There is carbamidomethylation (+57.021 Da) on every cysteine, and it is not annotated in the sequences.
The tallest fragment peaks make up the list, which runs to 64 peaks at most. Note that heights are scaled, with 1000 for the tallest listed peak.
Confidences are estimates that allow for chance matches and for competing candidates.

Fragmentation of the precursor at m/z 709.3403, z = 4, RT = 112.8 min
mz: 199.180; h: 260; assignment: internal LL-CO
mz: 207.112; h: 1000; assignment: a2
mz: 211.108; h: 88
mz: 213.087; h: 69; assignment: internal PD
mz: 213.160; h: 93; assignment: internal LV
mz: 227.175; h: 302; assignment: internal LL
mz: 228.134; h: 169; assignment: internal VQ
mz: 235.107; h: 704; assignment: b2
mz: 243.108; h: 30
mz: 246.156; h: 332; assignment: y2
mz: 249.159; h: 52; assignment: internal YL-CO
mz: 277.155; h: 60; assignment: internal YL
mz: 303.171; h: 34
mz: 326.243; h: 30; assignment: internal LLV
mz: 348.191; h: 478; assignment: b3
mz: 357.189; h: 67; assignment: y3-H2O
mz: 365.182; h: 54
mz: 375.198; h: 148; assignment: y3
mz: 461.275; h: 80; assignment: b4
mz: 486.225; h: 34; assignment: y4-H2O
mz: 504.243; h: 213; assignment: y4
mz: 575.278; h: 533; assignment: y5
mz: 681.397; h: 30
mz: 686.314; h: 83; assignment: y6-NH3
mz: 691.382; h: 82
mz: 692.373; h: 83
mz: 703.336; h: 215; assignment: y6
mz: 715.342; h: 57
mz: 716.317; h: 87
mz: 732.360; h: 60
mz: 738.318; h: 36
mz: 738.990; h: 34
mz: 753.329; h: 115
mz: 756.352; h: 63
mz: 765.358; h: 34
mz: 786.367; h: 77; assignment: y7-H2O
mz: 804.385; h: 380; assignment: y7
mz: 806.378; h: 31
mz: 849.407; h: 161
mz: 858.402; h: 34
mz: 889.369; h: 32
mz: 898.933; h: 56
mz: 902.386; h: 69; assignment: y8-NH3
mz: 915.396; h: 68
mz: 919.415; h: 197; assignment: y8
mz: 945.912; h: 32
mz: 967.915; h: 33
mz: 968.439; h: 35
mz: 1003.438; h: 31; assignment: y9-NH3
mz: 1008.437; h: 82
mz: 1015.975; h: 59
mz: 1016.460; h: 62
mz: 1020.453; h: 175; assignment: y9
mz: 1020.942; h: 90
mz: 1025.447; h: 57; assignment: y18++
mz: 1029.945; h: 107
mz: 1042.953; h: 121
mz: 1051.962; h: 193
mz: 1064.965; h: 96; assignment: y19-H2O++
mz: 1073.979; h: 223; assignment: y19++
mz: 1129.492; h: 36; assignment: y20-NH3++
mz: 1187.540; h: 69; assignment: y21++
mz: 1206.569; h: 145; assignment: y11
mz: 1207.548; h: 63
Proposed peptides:
1) AYLLVQPDLTFETVSVTDTQAEEAR with a calcium ion in place of two protons (+37.947 Da) (unlocalised) (highly likely, 90%)
From protein: Phosphoenolpyruvate-protein phosphotransferase (ptsI, P45595) | Organism: Streptococcus mutans

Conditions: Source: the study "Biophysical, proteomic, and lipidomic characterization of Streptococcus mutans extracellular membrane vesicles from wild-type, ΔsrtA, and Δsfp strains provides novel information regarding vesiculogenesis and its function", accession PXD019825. Sample from Streptococcus mutans serotype C. Sample details: material: cytoplasmic membrane; medium: Terleckyj defined medium; genotype: srtA deletion. Digestion of the proteins employed trypsin. The mass spectrometer used for acquisition was Q Exactive HF.